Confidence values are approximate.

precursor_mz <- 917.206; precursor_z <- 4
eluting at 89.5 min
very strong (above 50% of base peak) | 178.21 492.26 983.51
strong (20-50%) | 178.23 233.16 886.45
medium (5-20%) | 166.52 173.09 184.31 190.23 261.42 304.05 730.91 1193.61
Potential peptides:
1. FIYGNQDLFATSQSK[+114.0429]EFDPLGPLPPGWEK[+114.0429]R | 0.30
What each peak is: 492.26 = y7++ | 983.51 = y7 | 886.45 = y6 | 233.16 = a2 | 730.91 = y12++

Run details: This one is from Homo sapiens. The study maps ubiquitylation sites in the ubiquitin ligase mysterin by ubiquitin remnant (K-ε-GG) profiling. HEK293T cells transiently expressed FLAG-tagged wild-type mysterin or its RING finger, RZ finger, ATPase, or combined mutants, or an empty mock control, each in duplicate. Sample conditions: strain: HEK293T; material: cells; extract: K-ε-GG ubiquitin remnant peptide enrichment. Digestion protease: trypsin. Measured on Orbitrap Fusion Lumos (HCD).